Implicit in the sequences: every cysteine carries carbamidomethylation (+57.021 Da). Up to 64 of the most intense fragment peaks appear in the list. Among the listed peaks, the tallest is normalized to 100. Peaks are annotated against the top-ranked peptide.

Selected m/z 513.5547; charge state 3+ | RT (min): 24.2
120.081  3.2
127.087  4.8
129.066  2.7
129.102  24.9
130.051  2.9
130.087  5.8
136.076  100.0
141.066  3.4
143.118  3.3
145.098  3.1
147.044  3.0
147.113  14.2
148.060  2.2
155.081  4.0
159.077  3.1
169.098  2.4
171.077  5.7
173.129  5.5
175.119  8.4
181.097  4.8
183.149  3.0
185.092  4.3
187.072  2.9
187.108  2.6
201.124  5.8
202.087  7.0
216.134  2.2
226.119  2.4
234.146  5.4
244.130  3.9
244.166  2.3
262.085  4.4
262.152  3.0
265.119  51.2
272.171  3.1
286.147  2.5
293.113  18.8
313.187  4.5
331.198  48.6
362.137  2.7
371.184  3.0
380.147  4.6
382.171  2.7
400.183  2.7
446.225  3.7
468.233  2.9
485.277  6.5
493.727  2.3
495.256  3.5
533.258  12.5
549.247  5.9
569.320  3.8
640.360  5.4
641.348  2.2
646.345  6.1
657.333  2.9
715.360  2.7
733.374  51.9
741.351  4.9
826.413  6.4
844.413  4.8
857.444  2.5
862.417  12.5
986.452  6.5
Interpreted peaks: {"175.12": "y1+ +R", "262.15": "y2+ +S", "569.32": "y5+ +GHI", "640.36": "y6+ +A", "826.41": "y8+ +GE", "986.45": "y9+ +C", "493.73": "y9++", "262.09": "b2+ +TC", "549.25": "y10-NH3++", "136.08": "imm Y"}
Proposed peptides:
1. TCYQCGEAGHISR, 99%
Modifications: only the fixed ones
Elemental formula: C61H95N21O22S2
Intensity explained: 27%
Cleavages seen: 7 of 12
From protein: Gig suppressor (GIS2, A0ABP0DNM9)
Location: 181-193

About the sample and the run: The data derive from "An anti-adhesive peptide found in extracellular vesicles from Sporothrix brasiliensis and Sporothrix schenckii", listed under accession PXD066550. Species of origin: Sporothrix sp. The proteins were cleaved with trypsin. Data were collected with HCD fragmentation on Orbitrap Exploris 480.